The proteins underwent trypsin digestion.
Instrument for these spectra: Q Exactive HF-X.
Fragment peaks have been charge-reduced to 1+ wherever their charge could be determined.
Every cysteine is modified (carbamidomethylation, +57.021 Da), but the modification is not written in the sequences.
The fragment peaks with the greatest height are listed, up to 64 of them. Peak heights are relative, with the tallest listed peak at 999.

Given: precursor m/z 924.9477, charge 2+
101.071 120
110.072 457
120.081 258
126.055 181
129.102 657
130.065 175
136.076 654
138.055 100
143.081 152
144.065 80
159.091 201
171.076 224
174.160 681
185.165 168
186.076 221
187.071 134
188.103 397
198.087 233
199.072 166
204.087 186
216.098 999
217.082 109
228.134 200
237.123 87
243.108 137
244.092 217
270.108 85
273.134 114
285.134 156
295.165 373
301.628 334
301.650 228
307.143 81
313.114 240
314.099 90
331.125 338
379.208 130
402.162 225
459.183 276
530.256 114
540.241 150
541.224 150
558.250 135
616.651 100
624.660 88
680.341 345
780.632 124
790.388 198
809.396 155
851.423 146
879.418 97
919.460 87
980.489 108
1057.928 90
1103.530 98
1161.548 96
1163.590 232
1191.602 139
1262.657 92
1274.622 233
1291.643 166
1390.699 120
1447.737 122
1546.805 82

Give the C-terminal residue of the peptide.
Leucine or isoleucine, symbol L/I.

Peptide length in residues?
16 amino acid residues.

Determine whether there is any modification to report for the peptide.
None.

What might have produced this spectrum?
{"NTDAGVQNQIQHFTYL": "99%"}

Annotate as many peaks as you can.
immonium Q	101.071
immonium H	110.072
immonium F	120.081
immonium Y	136.076
internal DA	187.071
a2	188.103
b2-H2O	198.087
b2-NH3	199.072
b2	216.098
internal TD	217.082
internal VQ	228.134
internal QN	243.108
internal DAG	244.092
internal HF	285.134
y2	295.165
b3-H2O	313.114
b3-NH3	314.099
b3	331.125
internal IQH	379.208
b4	402.162
b5	459.183
a6	530.256
b6-H2O	540.241
b6-NH3	541.224
b6	558.250
y5	680.341
y6-H2O	790.388
y9	1163.590
y10-NH3	1274.622
y10	1291.643
y11	1390.699
y12	1447.737

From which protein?
Complement C3 (c3.L, A0A1L8H349), residues 471 to 486.

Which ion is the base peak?
The ion b2 gives the peak at m/z 216.098; it corresponds to the first 2 residues (NT), charge 1+.

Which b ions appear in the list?
b2, b3, b4, b5 and b6.